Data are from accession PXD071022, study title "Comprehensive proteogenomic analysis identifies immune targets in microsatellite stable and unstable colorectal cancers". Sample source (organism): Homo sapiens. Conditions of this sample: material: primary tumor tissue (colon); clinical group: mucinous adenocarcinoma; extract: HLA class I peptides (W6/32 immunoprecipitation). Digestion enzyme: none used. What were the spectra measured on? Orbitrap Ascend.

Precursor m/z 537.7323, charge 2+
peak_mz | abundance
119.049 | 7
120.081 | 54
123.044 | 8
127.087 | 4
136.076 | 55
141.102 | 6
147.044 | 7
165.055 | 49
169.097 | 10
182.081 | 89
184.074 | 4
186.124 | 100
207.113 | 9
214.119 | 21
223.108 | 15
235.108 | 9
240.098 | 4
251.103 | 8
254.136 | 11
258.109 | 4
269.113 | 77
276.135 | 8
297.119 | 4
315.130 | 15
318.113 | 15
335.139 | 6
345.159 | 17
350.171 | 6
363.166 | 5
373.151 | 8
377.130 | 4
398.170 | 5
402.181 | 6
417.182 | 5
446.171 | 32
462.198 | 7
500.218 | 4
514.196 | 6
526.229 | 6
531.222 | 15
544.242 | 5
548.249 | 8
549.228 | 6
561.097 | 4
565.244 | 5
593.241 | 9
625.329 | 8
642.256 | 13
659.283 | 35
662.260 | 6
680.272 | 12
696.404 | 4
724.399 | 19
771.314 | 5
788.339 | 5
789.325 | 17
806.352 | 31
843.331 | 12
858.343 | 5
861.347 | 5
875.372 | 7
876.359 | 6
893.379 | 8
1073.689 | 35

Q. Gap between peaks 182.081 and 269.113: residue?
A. Between the peaks lies a gap of 87.032, matching serine (S), for which the residue mass is 87.032.

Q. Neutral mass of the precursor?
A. Neutral mass: 1073.450 Da; formula: (m/z − 1.00728) × 2.

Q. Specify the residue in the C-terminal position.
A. That is tyrosine (Y).

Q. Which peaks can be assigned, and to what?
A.
y1 +Y	182.081
y2 +S	269.113
y4 +QF	544.242
y7 +MGE	861.347
b2 +NV	214.119
b3 +M	345.159
b4 +G	402.181
b5 +E	531.222
b6 +Q	659.283
b7 +F	806.352
b8 +S	893.379
y2-H2O	251.103
y3-H2O	398.170
y4-H2O	526.229
y7-H2O	843.331
b5-NH3	514.196
b6-NH3	642.256
b7-H2O	788.339
b7-NH3	789.325
b8-H2O	875.372
b8-NH3	876.359
a2	186.124
internal FS-CO	207.113
internal FS	235.108
internal EQ-H2O	240.098
internal EQ	258.109
internal QF	276.135
internal GEQ-H2O	297.119
internal GEQ	315.130
internal MGE	318.113
internal QFS	363.166
internal VMGE	417.182
internal MGEQ	446.171
internal GEQF	462.198
imm. F	120.081
imm. Y	136.076

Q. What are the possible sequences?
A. NVMGEQFSY
Confidence: almost certain, 99%

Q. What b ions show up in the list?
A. b2, b3, b4, b5, b6, b7 and b8.

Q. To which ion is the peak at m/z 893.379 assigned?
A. m/z 893.379 is identified as b8, representing the first 8 residues (NVMGEQFS), charge 1+.